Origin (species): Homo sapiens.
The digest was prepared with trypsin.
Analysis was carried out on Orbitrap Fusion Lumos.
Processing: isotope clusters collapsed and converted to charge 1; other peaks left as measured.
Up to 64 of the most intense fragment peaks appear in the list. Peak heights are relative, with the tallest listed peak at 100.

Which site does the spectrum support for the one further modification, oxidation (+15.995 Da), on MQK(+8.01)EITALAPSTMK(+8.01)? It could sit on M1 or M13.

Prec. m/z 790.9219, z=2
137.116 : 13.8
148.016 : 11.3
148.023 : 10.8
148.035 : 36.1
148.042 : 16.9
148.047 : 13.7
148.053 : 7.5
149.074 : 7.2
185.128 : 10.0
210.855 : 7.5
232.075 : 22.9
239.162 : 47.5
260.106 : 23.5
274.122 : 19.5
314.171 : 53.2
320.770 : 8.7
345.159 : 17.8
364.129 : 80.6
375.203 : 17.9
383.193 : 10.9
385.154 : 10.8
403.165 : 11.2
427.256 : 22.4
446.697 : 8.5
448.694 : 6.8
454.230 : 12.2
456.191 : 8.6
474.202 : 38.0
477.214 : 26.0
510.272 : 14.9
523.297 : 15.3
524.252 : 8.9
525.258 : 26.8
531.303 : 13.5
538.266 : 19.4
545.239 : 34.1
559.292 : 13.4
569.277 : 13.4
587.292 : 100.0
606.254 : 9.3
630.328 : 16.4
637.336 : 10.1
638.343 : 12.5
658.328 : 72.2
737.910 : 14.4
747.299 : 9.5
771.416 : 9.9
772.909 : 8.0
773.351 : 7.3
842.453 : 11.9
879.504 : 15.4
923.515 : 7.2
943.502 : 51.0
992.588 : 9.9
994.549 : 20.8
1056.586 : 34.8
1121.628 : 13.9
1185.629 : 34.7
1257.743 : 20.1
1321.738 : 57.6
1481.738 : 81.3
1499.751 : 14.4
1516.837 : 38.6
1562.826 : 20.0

M13 bears the modification, and the peptide is MQK(+8.01)EITALAPSTM(+15.99)K(+8.01). Putting the modification on M13 matches y5 at 587.292, y6 at 658.328 and y12 at 1321.738; putting it on M1 does not.

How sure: firm, 98%
Ion assignments: 137.116 y1-H2O | 260.106 b2 | 523.297 y5-CH4SO | 525.258 b4 | 587.292 y5 | 638.343 b5 | 658.328 y6 | 771.416 y7 | 842.453 y8 | 879.504 y9-CH4SO | 923.515 b8 | 943.502 y9 | 992.588 y10-CH4SO | 994.549 b9 | 1056.586 y10 | 1121.628 y11-CH4SO | 1185.629 y11 | 1257.743 y12-CH4SO | 1321.738 y12